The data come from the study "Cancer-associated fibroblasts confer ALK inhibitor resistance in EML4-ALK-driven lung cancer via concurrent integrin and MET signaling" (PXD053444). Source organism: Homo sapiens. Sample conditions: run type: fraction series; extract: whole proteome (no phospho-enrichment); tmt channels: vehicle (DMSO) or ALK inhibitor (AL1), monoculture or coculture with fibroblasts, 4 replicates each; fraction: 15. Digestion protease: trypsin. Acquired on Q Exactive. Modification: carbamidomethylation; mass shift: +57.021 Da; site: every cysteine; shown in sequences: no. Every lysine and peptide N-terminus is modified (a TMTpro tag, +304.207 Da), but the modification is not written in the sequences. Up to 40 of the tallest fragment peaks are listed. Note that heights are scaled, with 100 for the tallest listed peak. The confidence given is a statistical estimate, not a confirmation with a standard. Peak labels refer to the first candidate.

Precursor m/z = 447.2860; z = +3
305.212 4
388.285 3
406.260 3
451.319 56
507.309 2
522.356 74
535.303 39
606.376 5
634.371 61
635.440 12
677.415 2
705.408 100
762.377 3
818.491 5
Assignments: y1 = 451.32; y2 = 522.36; y3 = 635.44; b1 = 406.26; b2 = 535.30; b3 = 634.37; b4 = 705.41; b5 = 818.49; a2 = 507.31; a3 = 606.38; a4 = 677.42; cleaved tag = 305.21
Best hit: TEVALAK, very high
Mods: only the fixed ones
Error: -0.5 ppm
Intensity explained: 99%
Protein: Microtubule-associated protein 4 (MAP4, P27816)
Species: Homo sapiens
Observed mass: 1338.836 Da
Order not fixed by the main ion series: none